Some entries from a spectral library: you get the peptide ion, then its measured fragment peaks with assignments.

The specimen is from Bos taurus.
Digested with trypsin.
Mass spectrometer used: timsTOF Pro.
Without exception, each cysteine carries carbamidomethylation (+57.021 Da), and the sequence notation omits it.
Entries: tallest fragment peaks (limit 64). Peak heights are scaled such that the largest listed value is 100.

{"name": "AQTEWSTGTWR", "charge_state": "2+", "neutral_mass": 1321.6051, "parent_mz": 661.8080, "mzs": [240.136,284.123,301.149,340.111,356.111,370.145,402.194,409.662,417.172,420.730,425.210,430.188,462.238,466.234,468.699,473.242,487.186,488.218,493.717,519.267,526.590,526.698,545.752,557.707,560.703,561.221,561.646,562.259,562.678,572.261,588.272,593.228,594.942,597.226,604.267,608.279,616.264,618.202,620.304,627.266,639.847,644.286,651.647,652.794,653.228,653.298,663.835,689.306,707.340,708.327,709.350,723.381,822.347,845.341,893.421,953.347,955.357,987.432,1022.462,1106.490,1123.509,1124.469,1233.551,1250.584], "intensities": [4.4,5.1,14.3,4.1,4.3,4.5,6.3,5.0,7.1,6.7,4.7,26.4,4.0,4.2,4.5,4.3,4.9,5.9,6.5,19.2,4.4,4.5,4.6,5.2,7.3,4.4,43.3,4.2,10.3,4.3,11.9,4.2,6.1,8.1,4.5,9.4,6.5,4.0,24.3,4.2,6.0,10.4,4.3,4.4,4.5,13.0,6.0,4.1,84.3,7.3,11.7,5.4,17.3,5.6,100.0,5.2,5.9,4.9,41.0,5.9,84.7,4.0,22.9,14.0], "ann": ["","b3-NH3","b3","","","","a4","","int. TEW","","","b4","y3","","","","","","","y4","","","","","","","","y9++","","","a5","","","","","","b5","","y5","","","","","parent-H2O++","","parent-NH3++","","","y6","","","","","","y7","","","","y8","y9-NH3","y9","","y10-H2O",""]}
Assignment confidence: 99%

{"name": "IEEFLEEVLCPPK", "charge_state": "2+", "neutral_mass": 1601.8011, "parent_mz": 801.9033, "mzs": [243.133,244.094,244.163,259.087,313.149,340.149,341.207,341.217,344.194,355.157,372.172,406.152,427.288,430.224,457.278,471.256,485.266,491.243,501.243,504.241,519.244,532.215,546.233,556.328,563.720,592.299,604.325,614.315,616.317,626.358,632.326,633.325,648.284,662.775,685.806,687.893,713.391,713.540,736.862,745.914,759.310,761.364,775.859,777.320,778.854,815.471,824.419,842.436,880.757,884.419,915.578,953.468,971.446,971.483,971.507,986.525,989.480,1084.558,1102.566,1149.500,1232.637,1360.693,1363.677,1602.804], "intensities": [34.9,11.8,27.9,12.7,9.6,9.9,34.2,79.8,13.0,12.4,34.4,11.4,9.8,9.2,8.9,10.1,13.5,15.1,70.4,16.0,83.9,15.1,9.7,9.0,10.3,10.5,31.9,37.4,21.9,11.8,13.6,17.4,19.2,9.2,10.4,9.0,28.0,9.1,10.5,8.9,14.3,22.2,9.0,22.5,9.6,9.3,9.0,59.7,10.2,9.4,9.1,18.8,10.6,100.0,18.8,9.7,35.2,91.9,22.2,12.2,19.7,17.4,13.5,39.4], "ann": ["b2","","y2","","","","","y3","","","b3","","","","","","","","y4","","b4","","","","","","a5","b5-H2O","y10++","","b5","","","","","","y6","","y12-NH3++","","","b6","","","","","y7-H2O","y7","","","","y8-H2O","","y8","","","b8","y9","b9","","","y11","","parent"]}
Assignment confidence: 99%